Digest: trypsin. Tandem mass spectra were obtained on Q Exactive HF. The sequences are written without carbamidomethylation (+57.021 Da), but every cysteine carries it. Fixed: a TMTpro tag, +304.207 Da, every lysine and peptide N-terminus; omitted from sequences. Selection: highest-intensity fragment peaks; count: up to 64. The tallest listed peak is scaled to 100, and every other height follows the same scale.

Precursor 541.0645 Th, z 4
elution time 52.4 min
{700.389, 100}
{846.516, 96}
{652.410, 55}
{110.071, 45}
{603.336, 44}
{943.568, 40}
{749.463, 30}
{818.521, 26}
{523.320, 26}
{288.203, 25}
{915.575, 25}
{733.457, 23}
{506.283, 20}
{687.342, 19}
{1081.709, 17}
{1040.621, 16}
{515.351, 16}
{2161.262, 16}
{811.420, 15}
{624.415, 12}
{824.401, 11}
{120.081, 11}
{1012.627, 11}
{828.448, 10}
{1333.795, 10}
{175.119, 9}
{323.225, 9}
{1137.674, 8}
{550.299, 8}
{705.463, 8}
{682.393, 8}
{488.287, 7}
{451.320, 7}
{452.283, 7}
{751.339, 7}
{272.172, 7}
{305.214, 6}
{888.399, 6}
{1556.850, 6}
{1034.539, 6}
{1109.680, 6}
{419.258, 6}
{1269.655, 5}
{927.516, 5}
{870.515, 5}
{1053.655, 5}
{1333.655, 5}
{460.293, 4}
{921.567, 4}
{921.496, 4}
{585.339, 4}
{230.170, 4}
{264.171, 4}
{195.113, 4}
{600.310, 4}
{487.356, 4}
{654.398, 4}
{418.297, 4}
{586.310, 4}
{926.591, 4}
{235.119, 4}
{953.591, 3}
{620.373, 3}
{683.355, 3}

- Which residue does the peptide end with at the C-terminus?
  Arginine (R).

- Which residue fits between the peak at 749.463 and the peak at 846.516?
  Peak-to-peak difference 97.053; matches proline (P), residue mass 97.053.

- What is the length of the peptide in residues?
  A total of 17 residues.

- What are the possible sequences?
  #1 PLHPPPPPPVQPPPHPR (99%)

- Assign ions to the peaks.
  175.12 y1, 272.17 y2, 506.28 y4, 603.34 y5, 700.39 y6, 828.45 y7, 927.52 y8, 515.35 b2, 652.41 b3, 749.46 b4, 846.52 b5, 943.57 b6, 1040.62 b7, 1137.67 b8, 1333.80 b10, 586.31 y5-NH3, 811.42 y7-NH3, 487.36 a2, 624.42 a3, 818.52 a5, 915.58 a6, 1012.63 a7, 1109.68 a8, 195.11 int PP, 235.12 int HP, 488.29 int PPPPV, 585.34 int PPPPPV, 110.07 H immonium, 305.21 tag ion